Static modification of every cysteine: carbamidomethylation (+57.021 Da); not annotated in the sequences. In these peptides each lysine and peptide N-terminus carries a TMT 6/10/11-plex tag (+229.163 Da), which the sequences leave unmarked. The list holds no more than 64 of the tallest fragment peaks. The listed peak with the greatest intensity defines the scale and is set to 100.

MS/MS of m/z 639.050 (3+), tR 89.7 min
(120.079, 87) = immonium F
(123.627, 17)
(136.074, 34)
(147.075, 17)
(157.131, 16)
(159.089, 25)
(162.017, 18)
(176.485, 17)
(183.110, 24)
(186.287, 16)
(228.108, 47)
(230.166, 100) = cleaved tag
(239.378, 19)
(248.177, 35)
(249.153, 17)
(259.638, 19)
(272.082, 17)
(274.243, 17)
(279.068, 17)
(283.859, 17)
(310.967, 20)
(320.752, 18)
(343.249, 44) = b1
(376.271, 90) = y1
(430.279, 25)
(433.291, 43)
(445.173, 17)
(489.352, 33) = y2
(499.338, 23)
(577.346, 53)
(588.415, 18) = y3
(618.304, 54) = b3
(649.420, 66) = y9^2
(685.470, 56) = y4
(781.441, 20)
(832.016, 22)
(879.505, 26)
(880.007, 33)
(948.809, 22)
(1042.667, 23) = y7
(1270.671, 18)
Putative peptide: LCDVRPFLPVLK, probability 0.99
Chemical formula: C84[13C]8H153N19[15N]2O20S
Intensity explained: 44%
Organism: Mus musculus

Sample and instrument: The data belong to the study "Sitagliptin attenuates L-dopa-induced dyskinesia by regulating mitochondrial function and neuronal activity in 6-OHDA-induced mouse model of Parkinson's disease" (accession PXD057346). This sample is of Mus musculus origin. Recorded for this sample: run type: fraction series; material: striatum; mixed conditions: vehicle + L-dopa and sitagliptin + L-dopa; fraction: fraction 11. The protein sample was treated with trypsin for digestion. Instrument = Orbitrap Exploris 240; fragmentation = HCD.